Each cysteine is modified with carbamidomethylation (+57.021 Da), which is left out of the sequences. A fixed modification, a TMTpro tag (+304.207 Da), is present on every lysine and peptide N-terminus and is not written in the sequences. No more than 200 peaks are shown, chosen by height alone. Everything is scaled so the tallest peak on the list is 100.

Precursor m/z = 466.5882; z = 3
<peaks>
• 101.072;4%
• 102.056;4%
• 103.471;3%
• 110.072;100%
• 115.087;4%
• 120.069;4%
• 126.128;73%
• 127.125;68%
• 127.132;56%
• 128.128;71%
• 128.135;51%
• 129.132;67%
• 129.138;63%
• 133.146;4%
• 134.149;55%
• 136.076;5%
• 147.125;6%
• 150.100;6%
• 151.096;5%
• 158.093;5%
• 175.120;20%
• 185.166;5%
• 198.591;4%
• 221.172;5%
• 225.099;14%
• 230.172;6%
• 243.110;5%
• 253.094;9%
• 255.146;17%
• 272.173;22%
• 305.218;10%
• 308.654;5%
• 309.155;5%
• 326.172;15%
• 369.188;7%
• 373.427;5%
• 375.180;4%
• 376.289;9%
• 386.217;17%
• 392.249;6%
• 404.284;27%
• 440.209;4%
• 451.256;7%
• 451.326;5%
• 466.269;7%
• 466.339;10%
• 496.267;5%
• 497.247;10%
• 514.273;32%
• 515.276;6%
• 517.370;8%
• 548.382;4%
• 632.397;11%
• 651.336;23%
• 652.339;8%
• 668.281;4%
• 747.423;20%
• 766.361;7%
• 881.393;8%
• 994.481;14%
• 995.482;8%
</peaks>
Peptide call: VLDDHQNPR
ID confidence: 99%
Error: +3.1 ppm; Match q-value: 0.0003; Organism: Mus musculus
Peak assignments:
m/z 101.072: imm. Q
m/z 110.072: imm. H
m/z 126.128: tag reporter
m/z 127.125: tag reporter
m/z 127.132: tag reporter
m/z 128.128: tag reporter
m/z 128.135: tag reporter
m/z 129.132: tag reporter
m/z 129.138: tag reporter
m/z 133.146: tag reporter
m/z 134.149: tag reporter
m/z 158.093: y1-NH3
m/z 175.120: y1
m/z 225.099: DH-CO internal
m/z 243.110: QN internal
m/z 253.094: DH internal
m/z 255.146: y2-NH3
m/z 272.173: y2
m/z 305.218: whole tag
m/z 326.172: y5 2+
m/z 369.188: y3-NH3
m/z 376.289: a1
m/z 386.217: y3
m/z 404.284: b1
m/z 496.267: y4-H2O
m/z 497.247: y4-NH3
m/z 514.273: y4
m/z 515.276: y4 M+1
m/z 517.370: b2
m/z 632.397: b3
m/z 651.336: y5
m/z 652.339: y5 M+1
m/z 747.423: b4
m/z 766.361: y6
m/z 881.393: y7
m/z 994.481: y8
m/z 995.482: y8 M+1

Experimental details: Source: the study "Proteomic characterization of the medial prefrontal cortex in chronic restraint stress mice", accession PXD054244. Material from Mus musculus was analysed. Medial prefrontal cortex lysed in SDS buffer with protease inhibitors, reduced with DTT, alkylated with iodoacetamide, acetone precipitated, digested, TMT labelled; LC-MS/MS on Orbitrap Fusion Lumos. Peptides were produced with trypsin as the protease. Data were collected on Orbitrap Fusion Lumos.